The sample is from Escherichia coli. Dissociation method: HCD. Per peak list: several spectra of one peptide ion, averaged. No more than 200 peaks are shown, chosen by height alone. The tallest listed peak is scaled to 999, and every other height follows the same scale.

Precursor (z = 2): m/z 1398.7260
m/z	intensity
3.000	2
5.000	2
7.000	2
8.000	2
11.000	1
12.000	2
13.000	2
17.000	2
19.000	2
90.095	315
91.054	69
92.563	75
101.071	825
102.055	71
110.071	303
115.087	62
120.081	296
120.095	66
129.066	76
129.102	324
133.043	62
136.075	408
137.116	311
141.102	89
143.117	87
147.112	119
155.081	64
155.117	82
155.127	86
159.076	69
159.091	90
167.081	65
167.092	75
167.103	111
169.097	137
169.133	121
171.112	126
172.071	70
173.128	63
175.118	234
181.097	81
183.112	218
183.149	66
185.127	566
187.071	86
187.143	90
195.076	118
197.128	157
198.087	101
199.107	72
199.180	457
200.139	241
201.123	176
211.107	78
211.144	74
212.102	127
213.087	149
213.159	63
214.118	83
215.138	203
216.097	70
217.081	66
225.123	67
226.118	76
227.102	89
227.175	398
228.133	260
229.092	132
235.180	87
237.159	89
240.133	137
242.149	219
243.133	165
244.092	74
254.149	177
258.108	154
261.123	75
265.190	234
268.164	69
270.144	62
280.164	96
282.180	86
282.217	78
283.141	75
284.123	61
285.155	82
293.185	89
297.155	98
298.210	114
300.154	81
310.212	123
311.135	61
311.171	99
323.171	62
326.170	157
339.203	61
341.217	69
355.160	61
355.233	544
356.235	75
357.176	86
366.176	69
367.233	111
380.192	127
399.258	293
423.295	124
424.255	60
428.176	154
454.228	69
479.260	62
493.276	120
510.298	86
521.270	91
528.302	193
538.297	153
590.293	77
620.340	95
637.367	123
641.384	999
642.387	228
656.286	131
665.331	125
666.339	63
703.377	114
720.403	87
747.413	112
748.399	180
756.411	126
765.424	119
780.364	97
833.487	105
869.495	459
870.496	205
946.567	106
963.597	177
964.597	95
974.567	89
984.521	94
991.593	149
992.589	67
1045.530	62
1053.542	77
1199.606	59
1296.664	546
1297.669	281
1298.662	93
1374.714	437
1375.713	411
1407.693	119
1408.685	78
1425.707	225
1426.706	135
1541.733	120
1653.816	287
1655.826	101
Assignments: 227.175 = b2, 355.233 = b3, 199.180 = a2, 101.071 = imm Q, 102.055 = imm E, 356.235 = b3 M+1
Possible identities:
1. LLQVGGNM(cam)LLLDEPTNDLDIETLR(cam) 0.50